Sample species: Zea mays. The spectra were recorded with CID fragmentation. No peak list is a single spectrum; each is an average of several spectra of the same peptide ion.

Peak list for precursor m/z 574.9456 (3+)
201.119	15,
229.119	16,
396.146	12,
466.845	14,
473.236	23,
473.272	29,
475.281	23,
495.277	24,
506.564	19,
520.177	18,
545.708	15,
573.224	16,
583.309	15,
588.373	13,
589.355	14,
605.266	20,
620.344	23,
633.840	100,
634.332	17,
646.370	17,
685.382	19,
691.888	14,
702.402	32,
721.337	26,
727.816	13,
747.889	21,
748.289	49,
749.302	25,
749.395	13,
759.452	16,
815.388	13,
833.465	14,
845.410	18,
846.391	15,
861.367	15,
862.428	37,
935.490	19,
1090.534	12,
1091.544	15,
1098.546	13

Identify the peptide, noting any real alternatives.
1) VEMLC[Carbamidomethyl]DLC[Carbamidomethyl]NITLNK [firm]

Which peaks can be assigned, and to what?
y(4) at 475.28; y(5) at 588.37; y(6) at 702.40; y(7) at 862.43; y(9) at 1090.53; b(2) at 229.12; b(4) at 473.24; b(6) at 748.29; b(7) at 861.37; y(6)-NH3 at 685.38; y(7)-NH3 at 845.41; a(2) at 201.12; int MLC[Carbamidomethyl]D at 520.18; b(6) 13C at 749.30; y(9) 13C at 1091.54